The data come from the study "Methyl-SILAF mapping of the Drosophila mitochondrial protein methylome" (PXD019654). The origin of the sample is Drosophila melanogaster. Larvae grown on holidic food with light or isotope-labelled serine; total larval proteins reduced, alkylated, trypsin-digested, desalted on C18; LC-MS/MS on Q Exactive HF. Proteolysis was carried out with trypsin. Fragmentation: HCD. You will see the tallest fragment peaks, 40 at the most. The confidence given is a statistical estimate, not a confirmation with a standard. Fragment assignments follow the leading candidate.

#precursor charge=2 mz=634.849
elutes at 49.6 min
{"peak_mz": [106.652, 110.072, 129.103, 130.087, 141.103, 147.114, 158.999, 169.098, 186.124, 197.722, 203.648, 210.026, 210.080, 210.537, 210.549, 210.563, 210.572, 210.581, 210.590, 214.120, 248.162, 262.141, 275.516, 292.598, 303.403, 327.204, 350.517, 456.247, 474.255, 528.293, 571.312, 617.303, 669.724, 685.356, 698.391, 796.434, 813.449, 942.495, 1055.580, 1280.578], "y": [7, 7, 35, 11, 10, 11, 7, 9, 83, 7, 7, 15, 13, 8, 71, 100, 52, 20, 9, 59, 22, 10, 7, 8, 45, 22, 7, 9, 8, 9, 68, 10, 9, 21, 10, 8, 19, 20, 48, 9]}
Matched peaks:
* 147.11 = y1 +K
* 248.16 = y2 +T
* 474.26 = y4 +PE
* 571.31 = y5 +P
* 685.36 = y6 +N
* 813.45 = y7 +K
* 942.50 = y8 +E
* 1055.58 = y9 +L
* 528.29 = y9 2+
* 214.12 = b2 +NV
* 327.20 = b3 +L
* 456.25 = b4 +E
* 698.39 = b6 +KN
* 129.10 = y1-H2O
* 130.09 = y1-NH3
* 186.12 = a2
Peptide call: NVLEKNPPETK - 0.99
Calculated monoisotopic mass: 1267.6772 Da
Matched intensity: 50%
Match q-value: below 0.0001
Protein: Carnitine O-Acetyl-Transferase, isoform A (CRAT, Q9VI16)
Species: Drosophila melanogaster
Observed mass: 1267.683 Da
Stretches of unproven order: N1-V2, P8-E9